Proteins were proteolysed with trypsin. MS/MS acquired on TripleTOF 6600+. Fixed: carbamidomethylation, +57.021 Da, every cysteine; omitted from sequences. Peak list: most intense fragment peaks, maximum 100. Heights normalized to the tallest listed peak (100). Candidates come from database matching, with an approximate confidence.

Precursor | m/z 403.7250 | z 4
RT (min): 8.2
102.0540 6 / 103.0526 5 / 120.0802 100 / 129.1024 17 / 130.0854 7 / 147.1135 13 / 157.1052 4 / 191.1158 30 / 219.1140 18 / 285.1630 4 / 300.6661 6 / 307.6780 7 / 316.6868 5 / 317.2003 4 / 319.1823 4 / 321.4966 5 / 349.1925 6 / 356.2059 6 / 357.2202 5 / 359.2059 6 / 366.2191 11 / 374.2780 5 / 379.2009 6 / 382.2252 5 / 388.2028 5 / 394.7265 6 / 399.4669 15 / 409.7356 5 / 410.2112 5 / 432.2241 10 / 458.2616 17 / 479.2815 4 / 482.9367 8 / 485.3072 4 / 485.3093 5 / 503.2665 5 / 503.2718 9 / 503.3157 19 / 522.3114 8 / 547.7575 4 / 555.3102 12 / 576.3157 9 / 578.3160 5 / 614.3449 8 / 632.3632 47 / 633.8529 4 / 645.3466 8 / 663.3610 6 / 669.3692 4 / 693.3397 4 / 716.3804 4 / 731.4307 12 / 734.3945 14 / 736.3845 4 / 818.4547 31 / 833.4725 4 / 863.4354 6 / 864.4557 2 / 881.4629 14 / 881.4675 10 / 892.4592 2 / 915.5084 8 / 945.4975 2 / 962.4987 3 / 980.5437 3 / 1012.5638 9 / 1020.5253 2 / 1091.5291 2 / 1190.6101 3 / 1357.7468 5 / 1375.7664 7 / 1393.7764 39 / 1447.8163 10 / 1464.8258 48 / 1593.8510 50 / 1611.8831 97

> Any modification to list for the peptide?
No, there is none to report.

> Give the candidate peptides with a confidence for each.
FAQRPPPSVEEVKK
Confidence: 99%
Lower-ranked matches: none close

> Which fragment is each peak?
102.0540 is immonium E; 120.0802 is immonium F; 129.1024 is y1-H2O; 130.0854 is y1-NH3; 147.1135 is y1; 191.1158 is a2; 219.1140 is b2; 300.6661 is b5²⁺; 307.6780 is y5-H2O²⁺; 316.6868 is y5²⁺; 319.1823 is a3; 349.1925 is b6²⁺; 356.2059 is int AQR; 357.2202 is y6-H2O²⁺; 366.2191 is y6²⁺; 374.2780 is y3; 379.2009 is int PPPS; 399.4669 is precursor-NH3⁴⁺; 409.7356 is y7²⁺; 432.2241 is b8-H2O²⁺; 458.2616 is y8²⁺; 485.3072 is y4-H2O; 503.2718 is b4; 503.3157 is y4; 555.3102 is y10²⁺; 614.3449 is y5-H2O; 632.3632 is y5; 731.4307 is y6; 818.4547 is y7; 863.4354 is b8-H2O; 881.4629 is b8; 915.5084 is y8; 980.5437 is b9; 1012.5638 is y9; 1375.7664 is y12-H2O; 1393.7764 is y12; 1447.8163 is y13-NH3; 1464.8258 is y13; 1611.8831 is precursor

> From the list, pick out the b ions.
b2, b4, b5, b6, b8 and b9.